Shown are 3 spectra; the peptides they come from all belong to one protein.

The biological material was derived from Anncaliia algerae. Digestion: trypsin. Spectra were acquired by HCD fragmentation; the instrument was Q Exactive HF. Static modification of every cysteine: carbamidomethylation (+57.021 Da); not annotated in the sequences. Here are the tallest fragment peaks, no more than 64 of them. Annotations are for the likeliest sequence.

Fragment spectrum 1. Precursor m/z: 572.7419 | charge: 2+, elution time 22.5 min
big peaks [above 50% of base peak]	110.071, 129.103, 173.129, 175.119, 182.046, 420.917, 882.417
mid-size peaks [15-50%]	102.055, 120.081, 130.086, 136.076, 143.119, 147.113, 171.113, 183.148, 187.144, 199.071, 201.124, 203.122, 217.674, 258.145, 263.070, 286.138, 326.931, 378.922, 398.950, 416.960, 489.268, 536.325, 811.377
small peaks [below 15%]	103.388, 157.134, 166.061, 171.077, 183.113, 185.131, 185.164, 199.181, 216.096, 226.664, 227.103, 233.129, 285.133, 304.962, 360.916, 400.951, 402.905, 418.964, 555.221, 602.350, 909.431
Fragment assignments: 175.119 -> y1, 811.377 -> y6, 882.417 -> y7, 263.070 -> b2, 199.071 -> b2-CH4SO, 120.081 -> imm. F
Putative peptide: DM[Oxidation]ACDTFLR, 0.98

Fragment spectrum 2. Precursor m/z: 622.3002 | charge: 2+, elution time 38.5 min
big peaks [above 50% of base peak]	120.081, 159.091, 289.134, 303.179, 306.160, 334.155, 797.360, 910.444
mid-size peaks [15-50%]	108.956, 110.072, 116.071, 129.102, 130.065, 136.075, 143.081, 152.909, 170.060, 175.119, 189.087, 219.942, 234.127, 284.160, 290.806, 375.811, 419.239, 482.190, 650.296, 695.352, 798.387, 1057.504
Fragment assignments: 175.119 -> y1, 303.179 -> y2, 650.296 -> y5, 797.360 -> y6, 910.444 -> y7, 1057.504 -> y8, 334.155 -> b2, 306.160 -> a2, 419.239 -> a3, 120.081 -> imm. F, 159.091 -> imm. W
Putative peptide: WFLFSMEQR, 0.99

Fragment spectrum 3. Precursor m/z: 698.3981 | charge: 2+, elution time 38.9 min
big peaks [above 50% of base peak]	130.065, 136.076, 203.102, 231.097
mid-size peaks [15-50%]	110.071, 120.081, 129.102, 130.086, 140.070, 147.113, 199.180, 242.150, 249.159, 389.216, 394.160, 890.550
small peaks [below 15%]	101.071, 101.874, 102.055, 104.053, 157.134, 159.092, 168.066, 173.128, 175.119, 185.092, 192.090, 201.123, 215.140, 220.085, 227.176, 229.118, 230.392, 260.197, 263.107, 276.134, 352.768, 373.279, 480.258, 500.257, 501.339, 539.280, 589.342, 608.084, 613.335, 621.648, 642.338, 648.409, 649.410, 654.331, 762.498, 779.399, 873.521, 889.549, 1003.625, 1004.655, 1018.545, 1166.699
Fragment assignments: 147.113 -> y1, 260.197 -> y2, 373.279 -> y3, 501.339 -> y4, 648.409 -> y5, 889.549 -> y7, 231.097 -> b2, 394.160 -> b3, 129.102 -> y1-H2O, 130.086 -> y1-NH3, 203.102 -> a2, 199.180 -> LI-CO internal, 227.176 -> LI internal, 242.150 -> IQ internal, 276.134 -> FQ internal, 389.216 -> QIF internal, 101.071 -> imm. Q, 102.055 -> imm. E, 120.081 -> imm. F, 136.076 -> imm. Y
Putative peptide: TEYIQIFQLIK, 0.99

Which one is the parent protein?
Importin N-terminal domain-containing protein (H312_02335, A0A059EZI2).

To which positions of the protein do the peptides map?
WFLFSMEQR (79-87), TEYIQIFQLIK (183-193), DMACDTFLR (580-588).

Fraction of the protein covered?
covered=29; length=1010 residues; coverage=3%